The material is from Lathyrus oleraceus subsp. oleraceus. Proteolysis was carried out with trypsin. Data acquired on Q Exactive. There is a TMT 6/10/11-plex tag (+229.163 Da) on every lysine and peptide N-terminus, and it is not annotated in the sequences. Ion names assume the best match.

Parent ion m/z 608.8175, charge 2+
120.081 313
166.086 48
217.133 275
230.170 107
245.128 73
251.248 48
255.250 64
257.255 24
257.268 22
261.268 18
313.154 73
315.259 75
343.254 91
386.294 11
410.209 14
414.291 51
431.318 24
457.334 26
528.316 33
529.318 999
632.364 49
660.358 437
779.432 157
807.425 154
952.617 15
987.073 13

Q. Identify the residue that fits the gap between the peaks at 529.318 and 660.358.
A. The separation is 131.040, consistent with methionine (M) at residue mass 131.040.

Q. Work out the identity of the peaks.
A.
y1+ +F 166.09
y2+ +F 313.15
y3+ +P 410.21
b1+ +I 343.25
b2+ +A 414.29
b3+ +D 529.32
b4+ +M 660.36
b5+ +F 807.43
a1+ 315.26
a2+ 386.29
a4+ 632.36
a5+ 779.43
int(FP-CO) 217.13
int(FP) 245.13
imm. F 120.08
tag ion 230.17

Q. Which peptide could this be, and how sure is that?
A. IADMFPFF
Assignment confidence: 0.99

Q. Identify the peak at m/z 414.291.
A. You are looking at b2+ at m/z 414.291, which corresponds to the first 2 residues (IA), charge 1+.

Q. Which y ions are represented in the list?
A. y1, y2 and y3.